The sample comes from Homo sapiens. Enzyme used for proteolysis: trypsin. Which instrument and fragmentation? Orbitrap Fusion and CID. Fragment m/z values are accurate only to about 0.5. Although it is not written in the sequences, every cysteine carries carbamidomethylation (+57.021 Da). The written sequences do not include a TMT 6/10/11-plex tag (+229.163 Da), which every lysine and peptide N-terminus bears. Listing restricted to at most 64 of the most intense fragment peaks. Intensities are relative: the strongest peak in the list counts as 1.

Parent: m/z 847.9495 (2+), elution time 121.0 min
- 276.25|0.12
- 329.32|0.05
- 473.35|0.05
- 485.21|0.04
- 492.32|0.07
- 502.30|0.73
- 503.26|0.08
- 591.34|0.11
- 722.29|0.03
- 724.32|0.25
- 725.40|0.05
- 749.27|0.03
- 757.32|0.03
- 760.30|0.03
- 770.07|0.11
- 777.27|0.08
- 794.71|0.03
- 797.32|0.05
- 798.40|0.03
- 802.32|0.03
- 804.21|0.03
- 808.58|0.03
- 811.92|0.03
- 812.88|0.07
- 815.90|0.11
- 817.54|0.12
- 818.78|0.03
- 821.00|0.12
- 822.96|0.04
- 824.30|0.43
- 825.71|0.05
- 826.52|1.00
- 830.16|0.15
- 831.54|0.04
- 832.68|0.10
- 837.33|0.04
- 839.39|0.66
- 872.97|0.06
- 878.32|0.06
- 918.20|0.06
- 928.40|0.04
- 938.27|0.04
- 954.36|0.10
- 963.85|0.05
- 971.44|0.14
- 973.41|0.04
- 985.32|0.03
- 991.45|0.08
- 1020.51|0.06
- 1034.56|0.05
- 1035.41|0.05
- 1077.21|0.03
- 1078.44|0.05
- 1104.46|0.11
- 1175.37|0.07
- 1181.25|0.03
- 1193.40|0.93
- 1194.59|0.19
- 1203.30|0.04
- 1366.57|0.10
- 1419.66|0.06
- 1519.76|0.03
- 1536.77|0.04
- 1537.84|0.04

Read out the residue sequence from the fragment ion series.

The 2+ precursor at m/z 847.9495 corresponds to a neutral mass of 1693.884 Da.

y series, read from the C-terminus, starting from water plus a proton (19.018):
y2 276.25: +257.23 = a gap (could be A + W, or C(+57.02) + P, or E + Q, or R + T, in either order)
y4 502.30: +226.05 = a gap (could be E + P, or L/I + L/I, in either order)
y? 817.54: +315.24 = a gap (could be E + W, in either order)
y? 1104.46: +286.92 = a gap (could be M + R, or T + W, in either order)
y? 1366.57: +262.11 = a gap (could be D + F, or D + M(+15.99), or M + M, or V + Y, in either order)
What remains between the final y ion and the whole peptide (MH+)? 328.32 = V with the terminal +229.16

b ions in order from the N-terminus, measured from a proton (1.007):
b1 329.32: +328.31 = V with the terminal +229.16
b2 492.32: +163.00 = Y
b3 591.34: +99.02 = V
b4 777.27: +185.93 = W
b5 878.32: +101.05 = T
b6 991.45: +113.13 = L/I
b7 1078.44: +86.99 = S
b8 1193.40: +114.96 = D
b10 1419.66: +226.26 = a gap (could be E + P, or L/I + L/I, in either order)
Mass difference, last b ion to MH+ minus H2O: 257.22 = a gap (could be A + W, or C(+57.02) + P, or E + Q, or R + T, in either order)

Reading, N- to C-terminus: VYVWTLSD<gap 226.26><gap 257.23> (unresolved stretches are given as masses). Each L may be isoleucine.

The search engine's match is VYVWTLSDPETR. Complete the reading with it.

- PE: calculated 226.095, observed 226.26
- TR: calculated 257.149, observed 257.23
The whole peptide comes to 1693.888 Da, against 1693.884 measured.

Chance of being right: 0.99
Interpreted peaks:
  276.25 y2+
  329.32 b1+
  485.21 y4-NH3+
  492.32 b2+
  502.30 y4+
  503.26 y4+ isotope
  591.34 b3+
  749.27 a4+
  777.27 b4+
  817.54 y7+
  878.32 b5+
  973.41 b6-H2O+
  991.45 b6+
  1078.44 b7+
  1104.46 y9+
  1193.40 b8+
  1194.59 b8+ isotope
  1366.57 y11+
  1419.66 b10+